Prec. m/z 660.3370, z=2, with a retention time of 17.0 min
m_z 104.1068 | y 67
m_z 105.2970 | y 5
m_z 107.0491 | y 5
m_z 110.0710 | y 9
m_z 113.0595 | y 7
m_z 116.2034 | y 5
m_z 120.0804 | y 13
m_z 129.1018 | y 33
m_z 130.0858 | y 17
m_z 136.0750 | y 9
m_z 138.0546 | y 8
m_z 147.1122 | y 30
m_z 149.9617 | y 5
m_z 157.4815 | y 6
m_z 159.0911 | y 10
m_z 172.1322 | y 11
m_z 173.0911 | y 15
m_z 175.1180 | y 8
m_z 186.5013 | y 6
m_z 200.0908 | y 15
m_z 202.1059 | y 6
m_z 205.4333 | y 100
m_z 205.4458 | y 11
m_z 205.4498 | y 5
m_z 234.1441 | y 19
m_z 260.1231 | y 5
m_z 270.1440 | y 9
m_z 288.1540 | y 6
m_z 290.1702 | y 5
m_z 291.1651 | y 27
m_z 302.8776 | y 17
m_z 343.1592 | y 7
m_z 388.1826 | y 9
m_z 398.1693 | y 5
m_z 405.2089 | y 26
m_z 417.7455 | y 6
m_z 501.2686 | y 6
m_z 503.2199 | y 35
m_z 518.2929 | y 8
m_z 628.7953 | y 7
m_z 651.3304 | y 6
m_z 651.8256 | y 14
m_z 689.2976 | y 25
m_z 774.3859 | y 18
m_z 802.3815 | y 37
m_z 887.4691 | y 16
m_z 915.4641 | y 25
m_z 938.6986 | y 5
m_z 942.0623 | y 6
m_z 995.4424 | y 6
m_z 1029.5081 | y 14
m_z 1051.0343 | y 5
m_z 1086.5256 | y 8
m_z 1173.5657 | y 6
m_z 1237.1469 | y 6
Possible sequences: {"RSGSDWILNGSK": "almost certain"}
Mods: none
Error: -2.7 ppm
Matched intensity: 49%
Bonds covered: 7 of 11
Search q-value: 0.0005
Organism: Mus musculus
Observed mass: 1318.659 Da
Matched peaks: y1 147.1122; y2 234.1441; y3 291.1651; y4 405.2089; y5 518.2929; b5 503.2199; b6 689.2976; b7 802.3815; b8 915.4641; b9 1029.5081; b10 1086.5256; b11 1173.5657; y1-H2O 129.1018; y1-NH3 130.0858; y4-NH3 388.1826; y5-NH3 501.2686; a7 774.3859; a8 887.4691; precursor-H2O++ 651.3304; precursor-NH3++ 651.8256; W immonium 159.0911

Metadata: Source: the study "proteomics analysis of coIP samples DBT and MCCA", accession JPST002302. The sample analysed here came from Mus musculus. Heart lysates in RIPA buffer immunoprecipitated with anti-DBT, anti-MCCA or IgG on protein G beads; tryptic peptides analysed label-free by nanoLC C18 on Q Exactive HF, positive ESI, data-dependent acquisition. Digestion was done with trypsin. Tandem mass spectra were obtained by HCD.